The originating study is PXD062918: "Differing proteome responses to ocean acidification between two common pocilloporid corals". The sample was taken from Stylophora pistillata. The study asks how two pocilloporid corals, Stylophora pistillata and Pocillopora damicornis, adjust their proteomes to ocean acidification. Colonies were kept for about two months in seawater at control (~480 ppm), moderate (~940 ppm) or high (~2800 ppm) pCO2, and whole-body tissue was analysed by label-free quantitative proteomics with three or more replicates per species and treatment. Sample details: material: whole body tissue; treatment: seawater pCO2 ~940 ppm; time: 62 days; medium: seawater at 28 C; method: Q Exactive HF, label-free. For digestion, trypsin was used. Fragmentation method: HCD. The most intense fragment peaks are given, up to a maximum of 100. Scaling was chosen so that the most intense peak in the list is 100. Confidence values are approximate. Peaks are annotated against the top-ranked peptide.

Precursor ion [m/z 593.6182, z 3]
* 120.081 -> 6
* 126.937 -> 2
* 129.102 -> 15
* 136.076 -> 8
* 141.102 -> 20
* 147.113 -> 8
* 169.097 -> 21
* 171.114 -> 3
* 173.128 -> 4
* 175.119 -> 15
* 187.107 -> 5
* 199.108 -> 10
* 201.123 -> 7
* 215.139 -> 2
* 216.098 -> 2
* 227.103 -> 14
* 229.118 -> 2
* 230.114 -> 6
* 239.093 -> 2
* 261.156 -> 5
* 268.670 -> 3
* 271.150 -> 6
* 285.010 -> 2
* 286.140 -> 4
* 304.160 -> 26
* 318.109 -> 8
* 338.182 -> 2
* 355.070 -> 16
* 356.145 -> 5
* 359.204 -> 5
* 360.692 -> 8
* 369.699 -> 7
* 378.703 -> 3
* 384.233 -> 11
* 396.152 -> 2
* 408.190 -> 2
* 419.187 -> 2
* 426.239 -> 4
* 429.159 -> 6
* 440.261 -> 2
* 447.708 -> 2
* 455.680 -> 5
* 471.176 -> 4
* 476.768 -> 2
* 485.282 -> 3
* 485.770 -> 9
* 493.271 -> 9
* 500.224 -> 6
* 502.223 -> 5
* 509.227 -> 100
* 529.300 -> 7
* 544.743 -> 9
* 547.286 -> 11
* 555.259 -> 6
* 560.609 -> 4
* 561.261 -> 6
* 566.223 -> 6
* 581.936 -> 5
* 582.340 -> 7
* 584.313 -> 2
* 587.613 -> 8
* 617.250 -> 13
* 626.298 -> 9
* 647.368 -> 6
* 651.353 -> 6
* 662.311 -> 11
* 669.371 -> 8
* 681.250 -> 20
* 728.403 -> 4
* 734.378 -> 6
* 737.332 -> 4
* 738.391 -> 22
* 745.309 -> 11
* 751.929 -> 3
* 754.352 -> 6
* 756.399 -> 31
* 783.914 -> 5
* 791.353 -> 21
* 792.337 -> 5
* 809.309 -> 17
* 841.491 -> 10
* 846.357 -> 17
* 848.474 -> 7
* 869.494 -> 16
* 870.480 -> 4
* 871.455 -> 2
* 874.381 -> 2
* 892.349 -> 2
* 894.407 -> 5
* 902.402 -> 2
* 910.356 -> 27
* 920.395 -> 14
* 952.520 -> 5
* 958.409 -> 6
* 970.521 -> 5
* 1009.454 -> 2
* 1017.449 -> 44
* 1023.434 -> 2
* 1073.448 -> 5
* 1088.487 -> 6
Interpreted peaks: 175.119 = y1, 271.150 = b2, 286.140 = int. PTS, 304.160 = y2, 369.699 = b7-H2O(2+), 378.703 = b7(2+), 384.233 = b3, 396.152 = y6-H2O(2+), 419.187 = y3, 426.239 = b8-H2O(2+), 455.680 = y7(2+), 476.768 = b9-H2O(2+), 485.770 = b9(2+), 502.223 = y4-CH4SO, 566.223 = y4, 582.340 = b5, 587.613 = p-H2O(3+), 617.250 = y5-CH4SO, 651.353 = b6-H2O, 669.371 = b6, 681.250 = y5, 728.403 = a7, 738.391 = b7-H2O, 745.309 = y6-CH4SO, 756.399 = b7, 809.309 = y6, 841.491 = a8, 846.357 = y7-CH4SO, 869.494 = b8, 892.349 = y7-H2O, 910.356 = y7, 952.520 = b9-H2O, 970.521 = b9, 1023.434 = y8
Potential peptides: {"NRIPTSSLTQDM[Oxidation]DER": "70%", "NRLPTSSLTQDM[Oxidation]DER": "30%"}
The sequence fits with Ile and with Leu.
Precursor neutral mass: 1777.833 Da